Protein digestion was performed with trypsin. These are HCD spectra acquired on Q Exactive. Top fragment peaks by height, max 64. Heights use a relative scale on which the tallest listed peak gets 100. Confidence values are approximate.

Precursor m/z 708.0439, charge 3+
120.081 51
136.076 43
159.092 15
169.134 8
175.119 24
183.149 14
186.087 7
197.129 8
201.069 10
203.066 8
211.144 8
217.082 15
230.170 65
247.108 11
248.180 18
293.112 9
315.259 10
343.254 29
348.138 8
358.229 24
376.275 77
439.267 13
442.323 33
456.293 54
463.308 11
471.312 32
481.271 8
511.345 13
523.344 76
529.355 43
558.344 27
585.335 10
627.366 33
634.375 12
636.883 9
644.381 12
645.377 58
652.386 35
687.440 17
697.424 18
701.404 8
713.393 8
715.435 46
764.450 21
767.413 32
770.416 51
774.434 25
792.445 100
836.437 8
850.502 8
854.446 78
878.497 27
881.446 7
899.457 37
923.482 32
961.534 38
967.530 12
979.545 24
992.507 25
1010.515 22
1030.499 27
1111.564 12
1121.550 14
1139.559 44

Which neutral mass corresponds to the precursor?
2121.110 Da [(m/z − 1.00728) × 3].

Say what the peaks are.
175.119 [y1+ +R] | 456.293 [y4+ +PIA] | 585.335 [y5+ +E] | 713.393 [y6+ +Q] | 770.416 [y7+ +G] | 899.457 [y8+ +E] | 1030.499 [y9+ +M] | 343.254 [b1+ +(+229.16)-L] | 442.323 [b2+ +V] | 529.355 [b3+ +S] | 715.435 [b4+ +W] | 878.497 [b5+ +Y] | 979.545 [b6+ +T] | 439.267 [y4-NH3+] | 881.446 [y8-H2O+] | 511.345 [b3-H2O+] | 697.424 [b4-H2O+] | 961.534 [b6-H2O+] | 315.259 [a1+] | 687.440 [a4+] | 850.502 [a5+] | 136.076 [imm Y] | 159.092 [imm W] | 230.170 [intact tag]

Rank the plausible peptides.
(+229.16)-LVSWYTLMEGQEPIAR
Confidence: very strong, 99%
Alternative assignments: nothing close

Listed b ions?
b1, b2, b3, b4, b5 and b6.

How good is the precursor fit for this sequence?
m/z (calc) = 708.0450; error = -1.5 ppm.